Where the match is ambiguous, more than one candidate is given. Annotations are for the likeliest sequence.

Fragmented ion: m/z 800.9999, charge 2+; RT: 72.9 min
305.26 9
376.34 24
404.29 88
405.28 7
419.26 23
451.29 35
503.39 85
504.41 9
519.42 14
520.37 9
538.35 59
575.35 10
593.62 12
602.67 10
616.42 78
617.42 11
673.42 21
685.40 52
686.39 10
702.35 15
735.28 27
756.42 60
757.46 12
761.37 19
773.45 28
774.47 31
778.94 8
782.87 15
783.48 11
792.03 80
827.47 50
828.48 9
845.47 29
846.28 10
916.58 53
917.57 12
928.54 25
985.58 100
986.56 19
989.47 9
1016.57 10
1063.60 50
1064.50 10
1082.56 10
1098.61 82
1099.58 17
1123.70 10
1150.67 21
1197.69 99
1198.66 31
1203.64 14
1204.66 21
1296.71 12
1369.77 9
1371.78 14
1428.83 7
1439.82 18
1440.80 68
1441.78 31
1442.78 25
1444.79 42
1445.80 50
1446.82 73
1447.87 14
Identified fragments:
451.29,y1
538.35,y2
685.40,y3
756.42,y4
827.47,y5
928.54,y6
985.58,y7
1098.61,y8
1197.69,y9
404.29,b1
503.39,b2
616.42,b3
673.42,b4
774.47,b5
845.47,b6
916.58,b7
1063.60,b8
1150.67,b9
376.34,a1
792.03,p-H2O²⁺
405.28,b1 isotope
504.41,b2 isotope
617.42,b3 isotope
686.39,y3 isotope
757.46,y4 isotope
828.48,y5 isotope
846.28,b6 isotope
917.57,b7 isotope
986.56,y7 isotope
1064.50,b8 isotope
1099.58,y8 isotope
1198.66,y9 isotope
Hits: {"(tmtpro)-VVLGTAAFSK(tmtpro)": 0.99}
Chemical formula: C62[13C]14H127N13[15N]4O19
Monoisotopic mass: 1599.9845 Da
Intensity explained: 66%
Bonds covered: 9 of 9
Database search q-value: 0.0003
Protein match: Tripartite motif-containing protein 67 (TRIM67, Q6ZTA4)
Taxon: Homo sapiens
Precursor neutral mass: 1599.985 Da
Stretches of unproven order: none

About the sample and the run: Sample origin: Homo sapiens. The study used BioID proximity labelling to identify proteins near the receptor tyrosine kinase ALK in neuroblastoma cells. Cells expressing inducible ALK-BirA* fusions were stimulated with ALKAL ligands with or without the ALK inhibitor lorlatinib. Biotinylated proteins were pulled down and quantified by TMT multiplexing. Recorded for this sample: strain: neuroblastoma cell line expressing inducible ALK-BirA*; material: cells; extract: streptavidin pull-down of biotinylated proteins. Digest: trypsin. Run on Orbitrap Fusion Lumos, fragmented with CID. Fragments were measured at unit resolution, so match them within 0.5 m/z.